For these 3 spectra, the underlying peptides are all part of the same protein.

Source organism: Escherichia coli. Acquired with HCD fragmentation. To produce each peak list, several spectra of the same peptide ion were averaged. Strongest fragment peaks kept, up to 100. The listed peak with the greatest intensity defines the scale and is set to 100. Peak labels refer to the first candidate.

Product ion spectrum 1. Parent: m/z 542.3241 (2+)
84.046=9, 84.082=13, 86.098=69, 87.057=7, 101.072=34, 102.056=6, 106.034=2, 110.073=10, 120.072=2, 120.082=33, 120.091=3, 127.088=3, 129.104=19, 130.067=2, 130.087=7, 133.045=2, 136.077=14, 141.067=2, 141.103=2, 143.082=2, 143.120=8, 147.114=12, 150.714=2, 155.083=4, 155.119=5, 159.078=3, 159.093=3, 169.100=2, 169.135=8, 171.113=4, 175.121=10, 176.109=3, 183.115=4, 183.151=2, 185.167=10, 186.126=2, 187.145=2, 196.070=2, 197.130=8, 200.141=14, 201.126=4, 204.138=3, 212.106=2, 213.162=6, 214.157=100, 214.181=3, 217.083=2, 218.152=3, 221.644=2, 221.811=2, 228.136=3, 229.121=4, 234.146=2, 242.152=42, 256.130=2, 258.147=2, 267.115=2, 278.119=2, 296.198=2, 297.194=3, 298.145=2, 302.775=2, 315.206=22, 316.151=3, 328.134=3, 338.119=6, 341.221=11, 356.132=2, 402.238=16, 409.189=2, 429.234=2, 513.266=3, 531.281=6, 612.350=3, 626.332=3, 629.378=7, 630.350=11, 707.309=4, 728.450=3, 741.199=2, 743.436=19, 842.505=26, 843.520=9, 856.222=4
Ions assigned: {"84.046": "imm. E-H2O", "84.082": "imm. K-NH3", "86.098": "imm. L/I", "101.072": "a1", "102.056": "imm. E", "129.104": "y1-H2O", "130.087": "y1-NH3", "141.103": "PA-CO internal", "147.114": "y1", "169.100": "PA internal", "185.167": "LV-CO internal", "200.141": "y2-H2O", "201.126": "y2-NH3", "213.162": "LV internal", "214.157": "a2", "217.083": "ES internal", "218.152": "y2", "229.121": "VE internal", "242.152": "b2", "256.130": "SPA internal", "297.194": "y3-H2O", "298.145": "VES-H2O internal", "315.206": "y3", "316.151": "VES internal", "341.221": "b3", "402.238": "y4", "429.234": "IVES internal", "513.266": "y5-H2O", "531.281": "y5", "630.350": "y6", "743.436": "y7", "842.505": "y8", "843.520": "y8 isotope"}
Proposed sequence: [+57.0215]-ALVIVESPAK
Estimated probability: 99%
Close rivals: none close

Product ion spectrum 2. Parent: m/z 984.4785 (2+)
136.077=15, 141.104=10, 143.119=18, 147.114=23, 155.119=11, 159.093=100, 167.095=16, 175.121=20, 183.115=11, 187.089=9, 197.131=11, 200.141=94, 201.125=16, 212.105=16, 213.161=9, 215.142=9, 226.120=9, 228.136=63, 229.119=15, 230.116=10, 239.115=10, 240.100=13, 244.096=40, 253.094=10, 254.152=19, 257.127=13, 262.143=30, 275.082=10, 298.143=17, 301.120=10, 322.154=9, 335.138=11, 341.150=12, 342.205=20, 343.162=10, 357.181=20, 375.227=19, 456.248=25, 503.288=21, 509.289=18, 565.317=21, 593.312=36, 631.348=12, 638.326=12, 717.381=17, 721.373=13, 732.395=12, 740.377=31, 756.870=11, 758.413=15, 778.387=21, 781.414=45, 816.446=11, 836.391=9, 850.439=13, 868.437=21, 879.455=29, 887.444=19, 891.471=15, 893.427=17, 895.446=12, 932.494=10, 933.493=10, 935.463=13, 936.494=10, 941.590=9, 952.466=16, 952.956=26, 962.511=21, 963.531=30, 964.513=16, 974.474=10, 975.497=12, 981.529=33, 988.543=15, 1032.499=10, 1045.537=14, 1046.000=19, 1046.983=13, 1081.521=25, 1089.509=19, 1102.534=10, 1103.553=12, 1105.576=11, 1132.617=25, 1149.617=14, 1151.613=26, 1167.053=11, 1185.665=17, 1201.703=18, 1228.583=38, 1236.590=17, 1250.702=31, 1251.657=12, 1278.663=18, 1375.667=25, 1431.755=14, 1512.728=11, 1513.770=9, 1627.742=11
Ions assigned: {"147.114": "y1", "200.141": "a2", "228.136": "b2", "262.143": "y2", "357.181": "QLD internal", "375.227": "y3", "456.248": "b4", "503.288": "y4", "565.317": "a5", "593.312": "b5", "631.348": "y5", "732.395": "y6", "740.377": "b6", "756.870": "y12++", "879.455": "y7", "887.444": "b7", "974.474": "b8", "1081.521": "y9", "1089.509": "b9", "1228.583": "y10", "1236.590": "b10", "1375.667": "y11", "1512.728": "y12", "1627.742": "y13"}
Proposed sequence: [+57.0215]-AVLDHFFSDFTQQLDK
Estimated probability: 99%
Close rivals: none close

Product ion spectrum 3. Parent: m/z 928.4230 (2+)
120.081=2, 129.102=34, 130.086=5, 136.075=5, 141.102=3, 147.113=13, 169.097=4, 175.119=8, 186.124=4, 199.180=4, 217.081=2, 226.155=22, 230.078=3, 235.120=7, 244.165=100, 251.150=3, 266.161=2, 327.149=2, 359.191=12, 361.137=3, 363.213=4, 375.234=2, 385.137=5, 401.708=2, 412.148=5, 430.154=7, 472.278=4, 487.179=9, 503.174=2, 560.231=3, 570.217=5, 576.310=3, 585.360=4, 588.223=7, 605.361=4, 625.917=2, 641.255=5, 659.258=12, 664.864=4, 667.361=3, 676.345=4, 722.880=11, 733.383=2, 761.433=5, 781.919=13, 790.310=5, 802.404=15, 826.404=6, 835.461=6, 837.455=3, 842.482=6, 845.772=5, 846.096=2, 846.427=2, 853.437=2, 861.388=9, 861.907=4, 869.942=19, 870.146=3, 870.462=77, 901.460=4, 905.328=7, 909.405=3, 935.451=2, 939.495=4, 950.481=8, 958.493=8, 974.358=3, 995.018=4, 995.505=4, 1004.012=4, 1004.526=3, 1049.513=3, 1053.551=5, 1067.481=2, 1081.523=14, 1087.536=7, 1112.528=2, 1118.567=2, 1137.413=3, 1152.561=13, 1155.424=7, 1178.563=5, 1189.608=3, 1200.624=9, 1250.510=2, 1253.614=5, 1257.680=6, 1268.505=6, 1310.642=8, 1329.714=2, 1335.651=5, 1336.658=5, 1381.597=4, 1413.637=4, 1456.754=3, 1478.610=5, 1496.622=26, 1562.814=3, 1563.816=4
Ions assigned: {"129.102": "y1-H2O", "130.086": "y1-NH3", "136.075": "imm. Y", "147.113": "y1", "226.155": "y2-H2O", "244.165": "y2", "359.191": "y3", "472.278": "y4", "585.360": "y5", "835.461": "y7", "950.481": "y8", "1081.523": "y9", "1152.561": "y10", "1253.614": "y11"}
Proposed sequence: C[+57.0215]PKC[+57.0215]GTAMDSYLIDPK
Estimated probability: 99%
Close rivals: none close

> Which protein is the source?
DNA topoisomerase 1 (topA, P06612).

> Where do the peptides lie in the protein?
ALVIVESPAK (4-13), AVLDHFFSDFTQQLDK (562-577), CPKCGTAMDSYLIDPK (662-677).

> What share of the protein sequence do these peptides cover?
Of the 865 residues in the protein, the peptides cover 42, or 5%.